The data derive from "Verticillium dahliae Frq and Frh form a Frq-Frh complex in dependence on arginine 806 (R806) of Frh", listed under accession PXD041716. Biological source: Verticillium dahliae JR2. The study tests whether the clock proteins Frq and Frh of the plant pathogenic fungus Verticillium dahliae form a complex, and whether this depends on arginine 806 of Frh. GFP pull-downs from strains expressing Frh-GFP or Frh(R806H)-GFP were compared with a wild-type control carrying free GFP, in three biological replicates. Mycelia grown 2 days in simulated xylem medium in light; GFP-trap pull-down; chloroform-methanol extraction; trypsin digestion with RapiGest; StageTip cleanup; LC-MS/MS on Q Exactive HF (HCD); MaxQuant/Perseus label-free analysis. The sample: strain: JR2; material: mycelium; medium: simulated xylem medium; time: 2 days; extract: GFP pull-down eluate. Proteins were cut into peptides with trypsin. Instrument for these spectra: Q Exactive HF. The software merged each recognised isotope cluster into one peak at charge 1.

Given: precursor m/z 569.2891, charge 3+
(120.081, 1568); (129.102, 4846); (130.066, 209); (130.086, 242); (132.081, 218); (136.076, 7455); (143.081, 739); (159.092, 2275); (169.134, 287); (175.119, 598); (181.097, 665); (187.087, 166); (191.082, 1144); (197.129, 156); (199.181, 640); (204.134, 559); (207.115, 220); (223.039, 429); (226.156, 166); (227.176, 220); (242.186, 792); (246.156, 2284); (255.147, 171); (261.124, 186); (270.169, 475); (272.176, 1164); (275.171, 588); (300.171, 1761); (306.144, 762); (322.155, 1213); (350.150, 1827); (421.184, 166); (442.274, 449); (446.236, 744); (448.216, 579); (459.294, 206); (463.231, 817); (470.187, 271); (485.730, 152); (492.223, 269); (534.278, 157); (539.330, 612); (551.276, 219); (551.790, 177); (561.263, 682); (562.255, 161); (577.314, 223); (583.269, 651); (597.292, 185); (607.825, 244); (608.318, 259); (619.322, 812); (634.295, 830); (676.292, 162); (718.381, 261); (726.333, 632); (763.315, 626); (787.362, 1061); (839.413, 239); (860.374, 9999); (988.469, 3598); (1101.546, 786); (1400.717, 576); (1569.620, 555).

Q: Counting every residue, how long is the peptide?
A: The peptide is 15 residues long.

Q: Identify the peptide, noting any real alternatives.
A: AAYWLIKPSDDAEAR (high, 99%)

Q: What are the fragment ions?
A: y8 at 860.37, immonium Y at 136.08, y9 at 988.47, y2 at 246.16, immonium W at 159.09, YW internal at 350.15, WL internal at 300.17, YW-CO internal at 322.16, WL-CO internal at 272.18, YWL internal at 463.23, IK internal at 242.19, y10 at 1101.55, b3 at 306.14, y4 at 446.24, b2 at 143.08, y5 at 561.26, LI-CO internal at 199.18, y7 at 763.32, y1 at 175.12, y12 at 1400.72, b4 at 492.22, y11++ at 607.83, LI internal at 227.18, y10++ at 551.28, KP internal at 226.16, AYW internal at 421.18, y6 at 676.29, y9-H2O++ at 485.73

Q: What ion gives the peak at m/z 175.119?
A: m/z 175.119 corresponds to y1, i.e. the last residue (R), charge 1+.

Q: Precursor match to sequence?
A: Computed m/z 569.2897, giving -1.0 ppm error.

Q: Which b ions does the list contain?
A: b2, b3 and b4.

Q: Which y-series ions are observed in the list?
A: y1, y2, y4, y5, y6, y7, y8, y9, y10, y11 and y12.